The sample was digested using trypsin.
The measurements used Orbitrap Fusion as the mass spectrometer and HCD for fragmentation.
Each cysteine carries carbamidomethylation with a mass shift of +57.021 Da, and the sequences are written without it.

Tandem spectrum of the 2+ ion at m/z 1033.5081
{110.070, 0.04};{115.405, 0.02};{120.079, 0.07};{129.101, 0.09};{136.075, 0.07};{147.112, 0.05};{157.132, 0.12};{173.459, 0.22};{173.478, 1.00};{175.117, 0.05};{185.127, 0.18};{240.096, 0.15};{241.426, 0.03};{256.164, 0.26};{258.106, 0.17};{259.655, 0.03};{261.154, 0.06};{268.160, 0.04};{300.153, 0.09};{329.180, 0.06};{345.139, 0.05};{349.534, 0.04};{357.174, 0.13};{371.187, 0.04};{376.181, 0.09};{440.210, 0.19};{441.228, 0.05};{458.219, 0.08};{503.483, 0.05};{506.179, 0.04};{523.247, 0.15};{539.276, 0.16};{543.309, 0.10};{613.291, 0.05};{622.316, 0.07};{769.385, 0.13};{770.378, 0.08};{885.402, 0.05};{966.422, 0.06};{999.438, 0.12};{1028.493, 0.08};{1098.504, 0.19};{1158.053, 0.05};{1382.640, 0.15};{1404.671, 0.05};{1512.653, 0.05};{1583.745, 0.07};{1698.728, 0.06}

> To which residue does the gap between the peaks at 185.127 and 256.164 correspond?
A gap of 71.037 fits alanine (A), residue mass 71.037.

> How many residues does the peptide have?
Residue count: 20.

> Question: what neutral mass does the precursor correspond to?
The calculation (m/z − 1.00728) × 2 returns 2065.002 Da.

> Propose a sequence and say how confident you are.
ALALDAEGNLVDDFVFDGGK
Certainty: very high
Next best: n/a

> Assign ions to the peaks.
b3 (256.164), y10 (1098.504), b2 (185.127), AEG internal (258.106), AEG-H2O internal (240.096), y13 (1382.640), y5 (523.247), y7 (769.385), y9 (999.438), a2 (157.132), ALD internal (300.153), y4 (376.181), y1-H2O (129.101), y6 (622.316), immonium F (120.079), y3 (261.154), y1 (147.112), ALDA internal (371.187)

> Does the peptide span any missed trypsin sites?
None were missed.

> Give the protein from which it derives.
L-2-hydroxyglutarate dehydrogenase, mitochondrial (H4Q32_009440, A0ABQ8M5N9), residues 409 to 428; it is shared, with other genes numbering 2.